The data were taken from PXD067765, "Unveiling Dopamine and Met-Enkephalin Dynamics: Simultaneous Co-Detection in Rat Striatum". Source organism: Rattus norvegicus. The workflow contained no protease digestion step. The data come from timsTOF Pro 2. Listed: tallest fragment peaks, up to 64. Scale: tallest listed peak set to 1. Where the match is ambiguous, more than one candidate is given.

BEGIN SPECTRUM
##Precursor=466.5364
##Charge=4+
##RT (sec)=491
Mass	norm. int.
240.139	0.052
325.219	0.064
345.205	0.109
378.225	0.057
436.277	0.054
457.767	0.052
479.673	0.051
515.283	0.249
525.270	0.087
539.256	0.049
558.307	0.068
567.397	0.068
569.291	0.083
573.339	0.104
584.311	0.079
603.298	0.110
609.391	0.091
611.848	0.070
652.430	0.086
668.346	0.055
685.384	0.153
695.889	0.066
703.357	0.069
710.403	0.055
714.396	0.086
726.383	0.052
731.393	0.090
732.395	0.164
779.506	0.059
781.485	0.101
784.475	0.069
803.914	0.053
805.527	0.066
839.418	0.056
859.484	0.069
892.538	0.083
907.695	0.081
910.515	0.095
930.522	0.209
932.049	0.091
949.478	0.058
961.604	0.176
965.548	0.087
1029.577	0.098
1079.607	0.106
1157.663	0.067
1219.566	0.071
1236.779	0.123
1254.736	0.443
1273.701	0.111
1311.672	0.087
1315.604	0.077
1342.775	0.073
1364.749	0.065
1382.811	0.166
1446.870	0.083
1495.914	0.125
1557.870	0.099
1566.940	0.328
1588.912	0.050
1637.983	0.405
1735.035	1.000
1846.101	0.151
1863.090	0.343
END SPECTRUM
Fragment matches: 345.205 -> y3 +PTK; 603.298 -> y5 +EE; 731.393 -> y6 +K; 859.484 -> y7 +K; 930.522 -> y8 +A; 1029.577 -> y9 +V; 515.283 -> y9^2; 1157.663 -> y10 +K; 1254.736 -> y11 +P; 1382.811 -> y12 +K; 1495.914 -> y13 +L; 1566.940 -> y14 +A; 1637.983 -> y15 +A; 1735.035 -> y16 +P; 609.391 -> b6; 325.219 -> int. PKV
Rank 1: KPAALKPKVAKKEEPTK
Match confidence: 99%
Elemental formula: C85H151N23O23 | Precursor error: -10.1 ppm | Matched intensity: 46% | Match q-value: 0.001 | Taxon: Rattus norvegicus | Measured neutral mass: 1862.116 Da | Order taken from the database: P15-K17